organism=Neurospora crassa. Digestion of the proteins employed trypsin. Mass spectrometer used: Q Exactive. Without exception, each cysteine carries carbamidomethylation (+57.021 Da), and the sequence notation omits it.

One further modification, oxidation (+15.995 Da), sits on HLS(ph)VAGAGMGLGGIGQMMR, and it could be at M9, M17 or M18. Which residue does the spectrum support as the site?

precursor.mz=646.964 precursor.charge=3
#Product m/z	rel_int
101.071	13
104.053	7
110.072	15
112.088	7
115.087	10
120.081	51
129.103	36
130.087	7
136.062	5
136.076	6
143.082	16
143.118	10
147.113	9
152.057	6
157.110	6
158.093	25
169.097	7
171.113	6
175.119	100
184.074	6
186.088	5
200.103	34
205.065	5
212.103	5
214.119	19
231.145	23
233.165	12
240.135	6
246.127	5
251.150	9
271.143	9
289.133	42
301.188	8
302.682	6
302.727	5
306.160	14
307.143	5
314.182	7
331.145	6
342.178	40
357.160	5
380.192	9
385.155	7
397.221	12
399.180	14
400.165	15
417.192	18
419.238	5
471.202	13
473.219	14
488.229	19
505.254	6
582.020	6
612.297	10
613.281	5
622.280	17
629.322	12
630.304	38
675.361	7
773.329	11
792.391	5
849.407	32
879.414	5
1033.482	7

Ion evidence (y5 at 622.280, y7 at 792.391 and y8 at 849.407) fits M9, not M17. Looking at y2 at 306.160, y5 at 622.280 and y8 at 849.407, the match is with M9, not with M18. Result: site M9, HLS(ph)VAGAGM(ox)GLGGIGQMMR.

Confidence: very strong, 99%
Fragment annotation:
- 101.071: imm(Q)
- 104.053: imm(M)
- 110.072: imm(H)
- 112.088: imm(R-NH3)
- 157.110: y1-H2O
- 158.093: y1-NH3
- 175.119: y1
- 186.088: int(GAG)
- 200.103: int(AGA)
- 251.150: b2
- 289.133: y2-NH3
- 306.160: y2
- 419.238: b4-H3PO4
- 622.280: y5
- 675.361: b8-H3PO4
- 773.329: b8
- 792.391: y7
- 849.407: y8
- 879.414: b10-H3PO4